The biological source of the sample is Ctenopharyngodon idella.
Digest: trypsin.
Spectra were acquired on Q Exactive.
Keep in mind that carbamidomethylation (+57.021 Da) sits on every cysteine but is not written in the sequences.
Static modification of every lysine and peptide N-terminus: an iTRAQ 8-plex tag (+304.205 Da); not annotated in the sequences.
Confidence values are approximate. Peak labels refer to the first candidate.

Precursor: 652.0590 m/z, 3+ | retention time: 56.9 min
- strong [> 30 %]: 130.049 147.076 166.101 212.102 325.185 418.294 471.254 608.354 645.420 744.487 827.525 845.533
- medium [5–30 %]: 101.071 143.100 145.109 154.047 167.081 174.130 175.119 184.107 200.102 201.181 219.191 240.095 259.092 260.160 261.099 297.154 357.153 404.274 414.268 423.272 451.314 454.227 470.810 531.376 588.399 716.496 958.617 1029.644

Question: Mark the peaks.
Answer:
147.076  y1 +Q
260.160  y2 +I
471.254  y4 +PN
418.294  b1 +L
531.376  b2 +L
588.399  b3 +G
645.420  b4 +G
744.487  b5 +V
845.533  b6 +T
958.617  b7 +I
1029.644  b8 +A
130.049  y1-NH3
454.227  y4-NH3
827.525  b6-H2O
716.496  a5
184.107  internal PN-CO
200.102  internal AQ
212.102  internal PN
325.185  internal LPN
101.071  imm Q

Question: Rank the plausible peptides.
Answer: LLGGVTIAQGGVLPNIQ
Probability: 99%